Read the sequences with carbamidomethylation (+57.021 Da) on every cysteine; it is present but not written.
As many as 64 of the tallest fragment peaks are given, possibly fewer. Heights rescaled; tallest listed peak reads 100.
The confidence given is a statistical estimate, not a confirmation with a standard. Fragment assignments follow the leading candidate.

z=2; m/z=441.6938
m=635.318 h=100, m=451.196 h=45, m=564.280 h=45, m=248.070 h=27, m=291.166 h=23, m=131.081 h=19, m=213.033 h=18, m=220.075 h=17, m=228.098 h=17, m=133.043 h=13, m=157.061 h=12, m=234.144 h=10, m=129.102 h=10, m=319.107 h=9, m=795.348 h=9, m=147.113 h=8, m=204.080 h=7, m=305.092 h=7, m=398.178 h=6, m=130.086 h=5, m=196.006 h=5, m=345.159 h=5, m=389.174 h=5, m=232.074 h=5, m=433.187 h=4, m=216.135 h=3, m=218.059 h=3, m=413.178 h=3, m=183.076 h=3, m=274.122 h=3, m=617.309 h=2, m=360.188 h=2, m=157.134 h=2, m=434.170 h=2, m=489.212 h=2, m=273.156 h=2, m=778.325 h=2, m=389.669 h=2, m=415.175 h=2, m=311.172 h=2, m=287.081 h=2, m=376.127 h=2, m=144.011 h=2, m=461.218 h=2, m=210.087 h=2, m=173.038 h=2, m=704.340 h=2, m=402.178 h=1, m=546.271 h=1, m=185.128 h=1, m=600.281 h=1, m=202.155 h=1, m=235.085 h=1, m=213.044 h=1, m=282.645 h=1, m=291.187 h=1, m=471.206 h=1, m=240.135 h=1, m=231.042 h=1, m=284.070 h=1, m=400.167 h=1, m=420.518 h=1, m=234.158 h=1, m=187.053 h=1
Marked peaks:
m/z 147.113: y1 +K
m/z 234.144: y2 +S
m/z 291.166: y3 +G
m/z 451.196: y4 +C
m/z 564.280: y5 +L
m/z 282.645: y5^2
m/z 635.318: y6 +A
m/z 795.348: y7 +C
m/z 398.178: y7^2
m/z 248.070: b2 +SC
m/z 319.107: b3 +A
m/z 129.102: y1-H2O
m/z 130.086: y1-NH3
m/z 216.135: y2-H2O
m/z 273.156: y3-H2O
m/z 433.187: y4-H2O
m/z 434.170: y4-NH3
m/z 546.271: y5-H2O
m/z 617.309: y6-H2O
m/z 778.325: y7-NH3
m/z 389.174: y7-H2O^2
m/z 220.075: a2
m/z 157.134: internal AL-CO
m/z 185.128: internal AL
m/z 204.080: internal CA-CO
m/z 218.059: internal CG
m/z 232.074: internal CA
m/z 274.122: internal LC
m/z 287.081: internal CGS-H2O
m/z 305.092: internal CGS
m/z 345.159: internal CAL
m/z 402.178: internal ALCG
m/z 133.043: Imm-C(cam)
Match: SCALCGSK
Match probability: 0.99
Also possible: none close
Monoisotopic mass: 881.3735 Da | Precursor mass error: -0.5 ppm | Intensity explained: 78% | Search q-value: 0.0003 | Measured neutral mass: 881.373 Da | Peptide ends: one end was not made by the enzyme

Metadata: Digestion was done with trypsin. These are HCD spectra acquired on Orbitrap Exploris 480.